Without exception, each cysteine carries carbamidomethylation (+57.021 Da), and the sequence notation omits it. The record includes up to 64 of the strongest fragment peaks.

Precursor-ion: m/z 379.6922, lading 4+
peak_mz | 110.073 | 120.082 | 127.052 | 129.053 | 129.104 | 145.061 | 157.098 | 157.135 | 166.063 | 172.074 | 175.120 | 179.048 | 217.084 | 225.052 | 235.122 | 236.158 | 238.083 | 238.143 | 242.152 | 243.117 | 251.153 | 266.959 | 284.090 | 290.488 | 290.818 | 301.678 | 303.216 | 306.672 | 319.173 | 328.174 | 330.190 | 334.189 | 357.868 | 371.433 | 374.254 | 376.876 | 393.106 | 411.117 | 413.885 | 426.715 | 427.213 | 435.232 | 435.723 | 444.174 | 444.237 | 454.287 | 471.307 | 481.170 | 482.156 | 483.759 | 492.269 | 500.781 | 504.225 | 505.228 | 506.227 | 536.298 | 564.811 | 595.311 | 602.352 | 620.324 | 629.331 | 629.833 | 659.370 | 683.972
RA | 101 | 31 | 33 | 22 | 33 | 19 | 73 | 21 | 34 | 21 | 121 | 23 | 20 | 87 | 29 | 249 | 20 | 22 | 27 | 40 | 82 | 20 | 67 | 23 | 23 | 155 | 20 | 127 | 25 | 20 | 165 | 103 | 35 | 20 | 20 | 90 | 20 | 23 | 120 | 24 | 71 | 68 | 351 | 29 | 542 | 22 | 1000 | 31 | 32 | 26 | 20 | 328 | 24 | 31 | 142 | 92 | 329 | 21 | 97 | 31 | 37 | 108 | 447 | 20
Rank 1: NGSEGALQFHRGSR
Confidence in the match: firm, 99%
Mods: none; Error: +3.9 ppm; Matched intensity: 42%; Species: Homo sapiens
Assigned peaks: 444.237 y7^2 | 435.723 y7-NH3^2 | 564.811 y10^2 | 500.781 y8^2 | 306.672 y5^2 | 175.120 y1 | 334.189 y8^3 | 110.073 Imm-H | 536.298 y9^2 | 376.876 y10^3 | 435.232 y7-H2O^2 | 629.331 y11^2 | 357.868 y9^3 | 127.052 internal GS-H2O | 620.324 y11-H2O^2 | 120.082 Imm-F | 242.152 internal LQ | 319.173 y3 | 238.143 y4^2 | 172.074 b2 | 595.311 y5-NH3 | 492.269 y8-NH3^2 | 217.084 internal SE | 145.061 internal GS

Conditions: The sample was obtained from Homo sapiens. Protease: trypsin. Spectra were acquired by HCD fragmentation.